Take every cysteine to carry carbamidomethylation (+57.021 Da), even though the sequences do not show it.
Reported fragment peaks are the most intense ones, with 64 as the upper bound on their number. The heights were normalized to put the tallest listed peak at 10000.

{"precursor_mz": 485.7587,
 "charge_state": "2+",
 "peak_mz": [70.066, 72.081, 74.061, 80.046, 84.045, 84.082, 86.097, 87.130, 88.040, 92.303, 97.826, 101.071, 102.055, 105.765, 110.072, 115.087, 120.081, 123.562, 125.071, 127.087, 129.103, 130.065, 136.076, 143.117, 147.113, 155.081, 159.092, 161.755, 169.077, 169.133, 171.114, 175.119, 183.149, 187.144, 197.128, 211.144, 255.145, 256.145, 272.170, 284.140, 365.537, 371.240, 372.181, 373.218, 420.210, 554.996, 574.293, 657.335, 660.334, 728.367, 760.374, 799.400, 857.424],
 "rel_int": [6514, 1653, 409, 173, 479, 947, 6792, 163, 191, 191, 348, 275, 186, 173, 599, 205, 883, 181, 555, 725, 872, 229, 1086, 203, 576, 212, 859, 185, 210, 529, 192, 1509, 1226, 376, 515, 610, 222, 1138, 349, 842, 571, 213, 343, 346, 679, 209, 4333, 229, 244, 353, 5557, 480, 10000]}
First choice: LPWSNTPR [secure]
Theoretical neutral mass: 969.5032 Da
Mass error: -0.4 ppm
Cleavages seen: 6 of 7
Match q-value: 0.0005
Stretches of unproven order: S4-N5
Peak annotations: imm P (70.066) | imm T (74.061) | imm L/I (86.097) | imm W (159.092) | y1 (175.119) | a2 (183.149) | b2 (211.144) | y2-17 (255.145) | PW-28 internal (256.145) | y2 (272.170) | PW internal (284.140) | y6-17^2 (372.181) | y3 (373.218) | y7-18^2 (420.210) | y5 (574.293) | y6 (760.374) | y7 (857.424)

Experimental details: organism=Pseudomonas aeruginosa BWHPSA046. Sample conditions: strain: PAO1; material: total cell lysate; extract: streptavidin enrichment of desthiobiotin-clicked proteins. Enzyme: trypsin. The data come from Q Exactive Plus. Note that fragments of known charge are reported as if singly charged.